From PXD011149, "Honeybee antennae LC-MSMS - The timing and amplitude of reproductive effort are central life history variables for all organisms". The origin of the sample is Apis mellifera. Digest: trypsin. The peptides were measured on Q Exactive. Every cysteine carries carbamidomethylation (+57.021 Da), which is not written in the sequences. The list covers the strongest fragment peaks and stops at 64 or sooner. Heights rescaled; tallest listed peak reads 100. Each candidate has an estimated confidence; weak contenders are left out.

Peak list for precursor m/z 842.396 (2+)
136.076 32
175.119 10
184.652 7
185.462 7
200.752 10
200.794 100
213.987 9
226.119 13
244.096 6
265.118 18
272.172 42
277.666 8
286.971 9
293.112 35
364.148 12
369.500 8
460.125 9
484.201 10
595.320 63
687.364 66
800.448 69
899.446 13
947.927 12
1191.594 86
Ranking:
1. YEAEPQEELPPEPR (prob. 90%)
Mods: none | Elemental formula: C74H110N18O27 | Calculated monoisotopic mass: 1682.7788 Da | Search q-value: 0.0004 | Protein: Bromodomain-containing protein 4 (LOC409776, A0A7M7TEZ4) | Location: 241-254 | Measured neutral mass: 1682.777 Da
Labelled peaks: 175.119 [y1]; 272.172 [y2]; 595.320 [y5]; 1191.594 [y10]; 293.112 [b2]; 364.148 [b3]; 265.118 [a2]; 226.119 [int. PQ]; 484.201 [int. EPQE]; 136.076 [immonium Y]